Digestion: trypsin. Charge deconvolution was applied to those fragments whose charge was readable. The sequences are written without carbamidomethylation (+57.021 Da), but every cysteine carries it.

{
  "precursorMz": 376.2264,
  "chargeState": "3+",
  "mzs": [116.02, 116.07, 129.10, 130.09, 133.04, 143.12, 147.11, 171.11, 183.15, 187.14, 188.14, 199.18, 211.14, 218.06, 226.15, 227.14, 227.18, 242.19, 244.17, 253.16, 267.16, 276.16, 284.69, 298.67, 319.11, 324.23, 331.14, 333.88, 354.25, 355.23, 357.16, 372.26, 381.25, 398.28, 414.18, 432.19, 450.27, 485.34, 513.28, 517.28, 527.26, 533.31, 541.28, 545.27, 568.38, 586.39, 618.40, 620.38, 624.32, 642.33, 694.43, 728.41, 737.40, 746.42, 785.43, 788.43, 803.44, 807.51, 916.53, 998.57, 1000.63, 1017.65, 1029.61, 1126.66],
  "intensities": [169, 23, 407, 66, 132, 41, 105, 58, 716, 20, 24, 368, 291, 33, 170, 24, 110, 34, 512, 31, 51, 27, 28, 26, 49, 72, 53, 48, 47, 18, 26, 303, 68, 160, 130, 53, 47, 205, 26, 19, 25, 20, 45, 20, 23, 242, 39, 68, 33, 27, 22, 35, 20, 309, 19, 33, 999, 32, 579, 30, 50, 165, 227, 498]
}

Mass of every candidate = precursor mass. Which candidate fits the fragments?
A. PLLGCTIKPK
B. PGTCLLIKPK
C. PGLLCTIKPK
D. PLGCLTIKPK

Pick A, PLLGCTIKPK. Matched b and y ions per candidate: 14 for A, 6 for B, 10 for C and 10 for D.

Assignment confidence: secure
Marked peaks:
* 147.11 = y_1
* 244.17 = y_2
* 372.26 = y_3
* 485.34 = y_4
* 586.39 = y_5
* 746.42 = y_6
* 803.44 = y_7
* 916.53 = y_8
* 1029.61 = y_9
* 211.14 = b_2
* 324.23 = b_3
* 381.25 = b_4
* 541.28 = b_5
* 642.33 = b_6
* 129.10 = y_1-H2O
* 130.09 = y_1-NH3
* 226.15 = y_2-H2O
* 227.14 = y_2-NH3
* 354.25 = y_3-H2O
* 355.23 = y_3-NH3
* 568.38 = y_5-H2O
* 284.69 = y_5-H2O²⁺
* 728.41 = y_6-H2O
* 785.43 = y_7-H2O
* 624.32 = b_6-H2O
* 737.40 = b_7-H2O
* 183.15 = a_2
* 513.28 = a_5
* 1126.66 = parent
* 143.12 = int LG-CO
* 171.11 = int LG
* 199.18 = int LL-CO
* 218.06 = int GC
* 227.18 = int LL
* 242.19 = int IK
* 319.11 = int GCT
* 331.14 = int LGC
* 432.19 = int LGCT
* 133.04 = imm. C(cam)